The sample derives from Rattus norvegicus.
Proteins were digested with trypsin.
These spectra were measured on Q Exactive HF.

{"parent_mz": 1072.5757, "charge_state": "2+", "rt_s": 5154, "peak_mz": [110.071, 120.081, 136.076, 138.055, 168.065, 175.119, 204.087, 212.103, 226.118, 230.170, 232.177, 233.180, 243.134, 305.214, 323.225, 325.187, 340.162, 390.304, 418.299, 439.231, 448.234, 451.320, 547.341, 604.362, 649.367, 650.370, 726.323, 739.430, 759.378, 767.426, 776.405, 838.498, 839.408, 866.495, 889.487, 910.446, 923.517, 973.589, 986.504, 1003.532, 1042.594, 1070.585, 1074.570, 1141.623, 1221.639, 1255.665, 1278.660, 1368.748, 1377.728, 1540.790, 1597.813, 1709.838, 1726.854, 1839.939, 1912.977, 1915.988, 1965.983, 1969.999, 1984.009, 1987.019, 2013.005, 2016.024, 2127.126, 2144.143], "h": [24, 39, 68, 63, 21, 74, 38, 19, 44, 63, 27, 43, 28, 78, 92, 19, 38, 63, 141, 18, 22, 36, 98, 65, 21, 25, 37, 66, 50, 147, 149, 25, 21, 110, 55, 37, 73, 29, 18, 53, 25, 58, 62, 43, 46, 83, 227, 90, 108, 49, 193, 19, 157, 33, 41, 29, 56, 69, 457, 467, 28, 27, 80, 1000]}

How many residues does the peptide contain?
Its length is 16 residues.

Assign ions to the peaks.
175.119 = y1 +R; 776.405 = y6; 889.487 = y7 +L; 1003.532 = y8 +N; 1074.570 = y9 +A; 1221.639 = y10 +F; 1278.660 = y11 +G; 1377.728 = y12 +V; 1540.790 = y13 +Y; 1597.813 = y14 +G; 1726.854 = y15 +E; 418.299 = b1 +(+304.21)-L; 547.341 = b2 +E; 604.362 = b3 +G; 767.426 = b4 +Y; 866.495 = b5 +V; 923.517 = b6 +G; 1070.585 = b7 +F; 1141.623 = b8 +A; 1255.665 = b9 +N; 1368.748 = b10 +L; 759.378 = y6-NH3; 986.504 = y8-NH3; 1709.838 = y15-NH3; 390.304 = a1; 739.430 = a4; 838.498 = a5; 1042.594 = a7; 2144.143 = precursor; 212.103 = internal PN; 325.187 = internal NLP; 340.162 = internal PNQ; 439.231 = internal NLPN; 120.081 = Imm-F; 136.076 = Imm-Y; 305.214 = cleaved tag

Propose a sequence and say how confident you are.
(+304.21)-LEGYVGFANLPNQVYR [secure, 99%]

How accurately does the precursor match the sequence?
Taking 1072.5766 as the calculated m/z, the error equals -0.9 ppm.